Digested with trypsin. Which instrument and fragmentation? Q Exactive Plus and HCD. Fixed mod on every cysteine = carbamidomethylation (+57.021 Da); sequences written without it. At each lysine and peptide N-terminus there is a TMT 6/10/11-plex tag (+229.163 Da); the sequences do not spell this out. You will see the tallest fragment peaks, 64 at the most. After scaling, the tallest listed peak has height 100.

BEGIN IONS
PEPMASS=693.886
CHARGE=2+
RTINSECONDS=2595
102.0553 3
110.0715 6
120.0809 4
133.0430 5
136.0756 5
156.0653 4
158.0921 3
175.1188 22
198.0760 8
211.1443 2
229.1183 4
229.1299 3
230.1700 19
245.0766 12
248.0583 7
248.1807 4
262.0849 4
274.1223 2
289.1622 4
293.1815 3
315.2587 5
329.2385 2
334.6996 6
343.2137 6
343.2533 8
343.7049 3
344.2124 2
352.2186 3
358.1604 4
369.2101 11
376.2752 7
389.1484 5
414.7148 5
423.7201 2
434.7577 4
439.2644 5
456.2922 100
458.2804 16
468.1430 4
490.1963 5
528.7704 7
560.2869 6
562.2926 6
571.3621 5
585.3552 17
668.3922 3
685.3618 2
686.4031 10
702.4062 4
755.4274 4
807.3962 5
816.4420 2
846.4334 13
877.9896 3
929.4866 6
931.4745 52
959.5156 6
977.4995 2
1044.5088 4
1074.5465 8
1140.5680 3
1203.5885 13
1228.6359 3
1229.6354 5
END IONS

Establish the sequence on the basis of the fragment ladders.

Precursor m/z = 693.886, charge = 2+, neutral mass = 1385.757 Da.

y ladder as read from the C-terminus, with water plus a proton (19.018) as the base:
y1 175.1188: +156.1010 = R
y? 456.2922: +281.1734 = a stretch that the mass alone does not identify
y? 685.3618: +229.0696 = a mass that would fit D + N
y? 929.4866: +244.1248 = a mass that would fit F + P, or L/I + M
y? 1044.5088: +115.0222 = D
Interval from the last y ion to the full peptide (MH+): 342.26 = L/I with the terminal +229.16

b ions: N-terminus first, starting mass one proton (1.007):
b1 343.2533: +342.2460 = L/I with the terminal +229.16
b2 458.2804: +115.0271 = D
b3 571.3621: +113.0817 = L/I
b4 702.4062: +131.0441 = M
b5 816.4420: +114.0358 = N
b6 931.4745: +115.0325 = D

What the steps support is LDLMND[281.1734 Da]R; they leave the rest open. L = Leu or Ile.

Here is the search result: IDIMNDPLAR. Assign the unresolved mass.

281.1734: PLA, 281.174 by calculation
The peptide's calculated mass is 1385.754 Da.

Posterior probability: 0.99
Assigned peaks:
- 456.2922: y4
- 931.4745: b6
- 175.1188: y1
- 230.1700: cleaved tag
- 458.2804: b2
- 343.2533: b1
- 929.4866: y8
- 571.3621: b3
- 315.2587: a1
- 439.2644: y4-NH3
- 1044.5088: y9
- 702.4062: b4
- 229.1183: internal-DI
- 158.0921: y1-NH3
- 229.1299: y2-NH3
- 816.4420: b5
- 685.3618: y6
- 211.1443: internal-PL